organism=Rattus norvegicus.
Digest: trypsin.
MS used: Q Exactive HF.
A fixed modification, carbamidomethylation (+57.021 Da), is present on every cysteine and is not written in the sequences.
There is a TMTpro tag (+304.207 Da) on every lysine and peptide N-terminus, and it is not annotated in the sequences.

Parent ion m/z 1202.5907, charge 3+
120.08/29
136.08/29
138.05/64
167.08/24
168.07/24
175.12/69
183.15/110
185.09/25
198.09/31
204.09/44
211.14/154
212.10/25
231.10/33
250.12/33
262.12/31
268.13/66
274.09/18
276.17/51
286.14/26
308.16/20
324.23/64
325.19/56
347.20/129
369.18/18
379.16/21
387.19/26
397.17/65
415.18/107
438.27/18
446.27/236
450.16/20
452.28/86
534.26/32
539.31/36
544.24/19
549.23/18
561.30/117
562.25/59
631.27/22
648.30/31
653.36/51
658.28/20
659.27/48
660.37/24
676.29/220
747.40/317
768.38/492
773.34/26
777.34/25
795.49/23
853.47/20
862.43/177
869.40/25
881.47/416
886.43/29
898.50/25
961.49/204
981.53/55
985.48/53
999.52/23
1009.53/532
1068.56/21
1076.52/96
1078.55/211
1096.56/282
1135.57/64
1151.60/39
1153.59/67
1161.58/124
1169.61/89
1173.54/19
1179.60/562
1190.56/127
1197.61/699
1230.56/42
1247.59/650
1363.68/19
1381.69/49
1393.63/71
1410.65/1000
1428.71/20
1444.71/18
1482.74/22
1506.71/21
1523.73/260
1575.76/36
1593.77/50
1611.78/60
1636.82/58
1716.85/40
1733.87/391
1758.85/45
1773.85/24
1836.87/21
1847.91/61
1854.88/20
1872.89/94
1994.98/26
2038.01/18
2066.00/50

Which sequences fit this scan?
FSNDLQSTPSTEFNPLIYGNDVDSVDVATR [99%]

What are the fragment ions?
[(175.12, "y1"), (276.17, "y2"), (347.20, "y3"), (446.27, "y4"), (561.30, "y5"), (660.37, "y6"), (747.40, "y7"), (862.43, "y8"), (961.49, "y9"), (1076.52, "y10"), (1190.56, "y11"), (1247.59, "y12"), (1410.65, "y13"), (1523.73, "y14"), (1636.82, "y15"), (1733.87, "y16"), (1847.91, "y17"), (1994.98, "y18"), (452.28, "b1"), (539.31, "b2"), (653.36, "b3"), (768.38, "b4"), (881.47, "b5"), (1009.53, "b6"), (1096.56, "b7"), (1197.61, "b8"), (1381.69, "b10"), (1482.74, "b11"), (1611.78, "b12"), (1758.85, "b13"), (1872.89, "b14"), (1173.54, "y11-NH3"), (1230.56, "y12-NH3"), (1393.63, "y13-NH3"), (1506.71, "y14-NH3"), (1716.85, "y16-NH3"), (1078.55, "b7-H2O"), (1179.60, "b8-H2O"), (1363.68, "b10-H2O"), (1593.77, "b12-H2O"), (1854.88, "b14-H2O"), (2066.00, "b16-NH3"), (853.47, "a5"), (981.53, "a6"), (1068.56, "a7"), (1169.61, "a8"), (167.08, "PS-H2O internal"), (183.15, "PL-CO internal"), (185.09, "PS internal"), (211.14, "PL internal"), (212.10, "NP internal"), (231.10, "TE internal"), (262.12, "FN internal"), (268.13, "STP-H2O internal"), (286.14, "STP internal"), (324.23, "PLI internal"), (325.19, "NPL internal"), (387.19, "TPST internal"), (415.18, "PSTE internal"), (438.27, "NPLI internal"), (450.16, "YGND internal"), (562.25, "PSTEF internal"), (676.29, "PSTEFN internal"), (120.08, "imm(F)"), (136.08, "imm(Y)")]

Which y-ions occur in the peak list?
y1, y2, y3, y4, y5, y6, y7, y8, y9, y10, y11, y12, y13, y14, y15, y16, y17 and y18.

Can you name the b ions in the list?
b1, b2, b3, b4, b5, b6, b7, b8, b10, b11, b12, b13 and b14.

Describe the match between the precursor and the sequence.
The error is +0.2 ppm, given a calculated m/z of 1202.5904.

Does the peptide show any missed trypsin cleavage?
Missed cleavages: none.